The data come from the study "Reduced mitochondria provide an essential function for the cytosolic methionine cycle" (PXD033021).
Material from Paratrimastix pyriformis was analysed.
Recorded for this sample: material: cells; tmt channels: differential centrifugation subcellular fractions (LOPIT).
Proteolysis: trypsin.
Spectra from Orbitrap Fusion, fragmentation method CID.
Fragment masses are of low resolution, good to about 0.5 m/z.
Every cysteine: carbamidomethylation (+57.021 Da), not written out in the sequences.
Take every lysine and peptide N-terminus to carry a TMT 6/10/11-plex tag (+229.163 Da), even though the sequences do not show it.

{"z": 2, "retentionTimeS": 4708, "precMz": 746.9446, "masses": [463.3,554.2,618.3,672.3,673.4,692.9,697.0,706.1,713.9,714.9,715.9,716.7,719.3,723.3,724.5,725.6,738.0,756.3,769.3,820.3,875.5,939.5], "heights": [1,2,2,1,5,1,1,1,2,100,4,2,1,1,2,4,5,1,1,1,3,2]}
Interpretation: M[+15.9949]QITTPISK
Match confidence: 0.90
Molecular formula: C60[13C]8H119N13[15N]2O19S
Calculated monoisotopic mass: 1491.8736 Da
Mass error: +0.7 ppm
Share of listed intensity explained: 10%
Bond coverage: 4 of 8
Source protein: Integral membrane protein (PAPYR_6444, A0ABQ8UJP0)
Position in protein: 1-9
Organism: Paratrimastix pyriformis
Fragment annotation: 673.4 [y(4)], 738.0 [p-H2O++], 875.5 [y(6)], 719.3 [b(4)], 463.3 [y(2)]